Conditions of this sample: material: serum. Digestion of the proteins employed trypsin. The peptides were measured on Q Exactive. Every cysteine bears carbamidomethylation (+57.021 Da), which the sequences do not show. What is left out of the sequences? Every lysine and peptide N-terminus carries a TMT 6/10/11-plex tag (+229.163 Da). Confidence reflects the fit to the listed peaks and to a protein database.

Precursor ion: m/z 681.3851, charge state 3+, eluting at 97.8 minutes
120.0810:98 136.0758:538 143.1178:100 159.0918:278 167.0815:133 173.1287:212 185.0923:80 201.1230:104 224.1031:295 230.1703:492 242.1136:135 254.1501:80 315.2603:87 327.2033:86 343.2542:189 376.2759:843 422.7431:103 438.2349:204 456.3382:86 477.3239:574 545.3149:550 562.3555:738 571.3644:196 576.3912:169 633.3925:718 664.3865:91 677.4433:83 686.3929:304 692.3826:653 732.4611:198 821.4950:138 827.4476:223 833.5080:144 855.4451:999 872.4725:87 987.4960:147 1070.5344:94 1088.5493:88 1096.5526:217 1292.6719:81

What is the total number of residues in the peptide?
14 amino acid residues.

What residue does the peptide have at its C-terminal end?
Lysine (K).

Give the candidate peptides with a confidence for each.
{"ISDFYPSGLTVAWK": "99%"}

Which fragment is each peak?
120.08 immonium F | 136.08 immonium Y | 159.09 immonium W | 167.08 PS-H2O internal | 173.13 TV-CO internal | 185.09 PS internal | 201.12 TV internal | 224.10 PSG-H2O internal | 230.17 cleaved tag | 242.11 PSG internal | 315.26 a1 | 343.25 b1 | 376.28 y1 | 545.31 b3 | 562.36 y2 | 633.39 y3 | 664.39 a4 | 692.38 b4 | 732.46 y4 | 827.45 a5 | 833.51 y5 | 855.45 b5 | 1096.55 b8 | 1292.67 b10-H2O

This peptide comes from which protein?
Ig lambda variable (A0A291NHA2), residues 165 to 178 (not unique: other genes encoding it, 46).

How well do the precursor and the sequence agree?
Calculated m/z: 681.3836; error: +2.2 ppm.

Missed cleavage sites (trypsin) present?
No missed cleavages.

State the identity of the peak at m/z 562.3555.
m/z 562.3555 is identified as y2, representing the last 2 residues (WK), charge 1+.